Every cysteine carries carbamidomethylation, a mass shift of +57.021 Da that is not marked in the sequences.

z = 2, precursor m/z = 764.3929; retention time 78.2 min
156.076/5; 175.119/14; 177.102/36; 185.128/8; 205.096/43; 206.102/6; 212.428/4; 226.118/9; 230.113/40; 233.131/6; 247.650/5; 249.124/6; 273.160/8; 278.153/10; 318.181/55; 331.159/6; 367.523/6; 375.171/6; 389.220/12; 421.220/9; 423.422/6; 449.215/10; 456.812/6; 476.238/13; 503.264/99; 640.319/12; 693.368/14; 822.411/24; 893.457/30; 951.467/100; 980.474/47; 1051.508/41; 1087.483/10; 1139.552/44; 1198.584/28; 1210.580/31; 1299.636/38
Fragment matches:
278.153: y2
503.264: y4
640.319: y5
951.467: y8
476.238: y8++
1139.552: y10
1210.580: y11
205.096: b2
318.181: b3
389.220: b4
177.102: a2
185.128: internal-LA
226.118: internal-PQ
449.215: internal-PDVH
206.102: b2 isotope
First choice: GFLASTPDVHPQMK
Certainty: 0.90
Also possible: none close
Elemental formula: C68H106N18O20S
Calculated mass: 1526.7551 Da
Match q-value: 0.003
Organism: Bdellovibrio bacteriovorus
Neutral mass: 1526.771 Da

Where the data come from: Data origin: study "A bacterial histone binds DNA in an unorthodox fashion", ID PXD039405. Protein digestion was performed with trypsin. Fragmentation: HCD.